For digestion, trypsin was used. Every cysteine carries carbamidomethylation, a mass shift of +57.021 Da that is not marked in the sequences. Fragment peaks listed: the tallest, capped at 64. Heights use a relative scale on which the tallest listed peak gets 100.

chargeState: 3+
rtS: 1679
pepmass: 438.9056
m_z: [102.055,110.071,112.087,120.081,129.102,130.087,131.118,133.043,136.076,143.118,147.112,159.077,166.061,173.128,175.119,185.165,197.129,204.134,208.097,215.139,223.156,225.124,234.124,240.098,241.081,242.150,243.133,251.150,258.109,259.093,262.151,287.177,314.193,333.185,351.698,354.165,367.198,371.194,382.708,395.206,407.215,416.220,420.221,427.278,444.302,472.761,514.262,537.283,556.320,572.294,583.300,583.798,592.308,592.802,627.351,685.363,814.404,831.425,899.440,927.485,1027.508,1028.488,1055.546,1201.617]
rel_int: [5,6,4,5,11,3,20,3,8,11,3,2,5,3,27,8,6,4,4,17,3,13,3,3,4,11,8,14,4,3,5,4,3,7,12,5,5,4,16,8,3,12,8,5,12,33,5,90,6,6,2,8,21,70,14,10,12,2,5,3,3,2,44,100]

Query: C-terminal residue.
R, arginine.

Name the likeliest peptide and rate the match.
1. IQELEEELRR - 99%

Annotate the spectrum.
- 1201.617: y9
- 537.283: y8 2+
- 592.802: y9-NH3 2+
- 1055.546: y8-H2O
- 472.761: y7 2+
- 175.119: y1
- 592.308: y9-H2O 2+
- 215.139: int(EL-CO)
- 225.124: b2-NH3
- 351.698: y5 2+
- 814.404: y6-NH3
- 444.302: y3
- 416.220: y6 2+
- 242.150: b2
- 685.363: y5-NH3
- 243.133: int(EL)
- 556.320: y4-NH3
- 102.055: imm. E
- 427.278: y3-NH3
- 354.165: b3-NH3
- 371.194: b3
- 112.087: imm. R-NH3
- 258.109: int(QE)
- 287.177: y4 2+
- 241.081: int(EE-H2O)
- 407.215: y6-H2O 2+
- 259.093: int(EE)
- 927.485: y7-NH3
- 314.193: y2-NH3
- 240.098: int(QE-H2O)
- 831.425: y6

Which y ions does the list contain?
y1, y3, y4, y5, y6, y7, y8 and y9.

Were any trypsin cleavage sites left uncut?
Cleavage was missed after R9, for a total of 1.